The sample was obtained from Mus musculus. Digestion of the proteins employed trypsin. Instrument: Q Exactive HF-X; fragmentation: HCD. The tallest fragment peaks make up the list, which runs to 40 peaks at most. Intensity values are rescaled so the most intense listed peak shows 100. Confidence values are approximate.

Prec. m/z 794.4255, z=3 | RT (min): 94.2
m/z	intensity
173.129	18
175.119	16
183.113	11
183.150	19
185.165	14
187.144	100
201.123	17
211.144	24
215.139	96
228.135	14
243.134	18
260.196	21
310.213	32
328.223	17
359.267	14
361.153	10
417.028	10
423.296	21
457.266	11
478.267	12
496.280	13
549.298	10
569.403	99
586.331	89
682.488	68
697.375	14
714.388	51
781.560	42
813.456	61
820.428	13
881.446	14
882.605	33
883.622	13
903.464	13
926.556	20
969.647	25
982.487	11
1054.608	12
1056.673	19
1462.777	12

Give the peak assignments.
173.129 → int TV-CO
183.113 → int TV-H2O
183.150 → int LP-CO
187.144 → a2
201.123 → int TV
211.144 → int LP
215.139 → b2
243.134 → int LE
260.196 → y2
310.213 → b3-H2O
328.223 → b3
359.267 → y3
423.296 → int VLPL
457.266 → b4
496.280 → b5-H2O
569.403 → y5
682.488 → y6
781.560 → y7
881.446 → b8
882.605 → y8
969.647 → y9
982.487 → b9
1056.673 → y10

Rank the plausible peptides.
TLLEGGYFTGNGDSSTVLPLVLK
Assignment confidence: 99%

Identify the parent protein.
DNA mismatch repair protein Msh6 (Msh6, P54276), residues 635 to 657.

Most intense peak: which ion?
Ion a2 is the peak at m/z 187.144: the first 2 residues (TL), charge 1+, minus CO.

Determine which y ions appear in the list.
y2, y3, y5, y6, y7, y8, y9 and y10.

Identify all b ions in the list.
b2, b3, b4, b8 and b9.